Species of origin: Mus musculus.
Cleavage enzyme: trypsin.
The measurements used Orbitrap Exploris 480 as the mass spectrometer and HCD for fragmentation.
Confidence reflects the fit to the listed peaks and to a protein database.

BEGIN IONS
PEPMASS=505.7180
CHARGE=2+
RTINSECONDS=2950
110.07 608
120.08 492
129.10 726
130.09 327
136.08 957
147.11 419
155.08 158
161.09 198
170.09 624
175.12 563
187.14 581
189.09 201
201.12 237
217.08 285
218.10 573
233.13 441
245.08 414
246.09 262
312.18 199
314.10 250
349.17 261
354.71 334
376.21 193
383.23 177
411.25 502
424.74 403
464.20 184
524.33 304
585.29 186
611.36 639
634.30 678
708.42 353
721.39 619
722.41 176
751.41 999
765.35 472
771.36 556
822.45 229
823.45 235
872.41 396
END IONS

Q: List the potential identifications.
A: {"NMMGLDSDK": 0.99}

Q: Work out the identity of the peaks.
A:
| m/z | ion |
|---|---|
| 147.11 | y1 |
| 349.17 | y3 |
| 464.20 | y4 |
| 634.30 | y6 |
| 765.35 | y7 |
| 246.09 | b2 |
| 129.10 | y1-18 |
| 130.09 | y1-17 |
| 218.10 | a2 |
Probably mixed in: QEYDESGPSIVHR (3+), giving y1 175.12, y2 312.18, y3 411.25, y4 524.33, y5 611.36, y6 708.42